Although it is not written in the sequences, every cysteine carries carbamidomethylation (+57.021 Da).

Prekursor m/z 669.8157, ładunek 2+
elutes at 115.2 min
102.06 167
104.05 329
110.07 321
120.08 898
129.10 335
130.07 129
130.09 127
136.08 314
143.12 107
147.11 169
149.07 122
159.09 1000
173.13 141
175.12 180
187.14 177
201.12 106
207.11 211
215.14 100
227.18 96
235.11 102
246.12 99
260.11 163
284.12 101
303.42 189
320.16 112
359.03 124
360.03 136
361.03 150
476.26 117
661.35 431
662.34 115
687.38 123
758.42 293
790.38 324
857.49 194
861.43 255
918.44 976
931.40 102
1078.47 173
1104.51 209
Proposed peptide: FSWGAEGQRPGF
ID confidence: very strong, 99%
Elemental formula: C62H83N17O17; Error: +1.2 ppm; Protein: Myelin basic protein (MBP, P02686); Protein's organism: Homo sapiens; Order taken from the database: F1-S2, G7-Q8, P10-F12
Peak annotations:
159.09: imm. W
918.44: y(9)
120.08: imm. F
661.35: y(6)
790.38: y(7)
861.43: y(8)
207.11: a(2)
102.06: imm. E
476.26: y(4)
320.16: y(3)
235.11: b(2)

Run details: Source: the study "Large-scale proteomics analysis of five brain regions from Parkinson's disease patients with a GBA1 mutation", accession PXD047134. Species of origin: Homo sapiens. Sample conditions: material: brain tissue; clinical group: idiopathic Parkinson's disease. The digest was prepared with trypsin. Tandem mass spectra were obtained on Q Exactive HF by means of HCD fragmentation.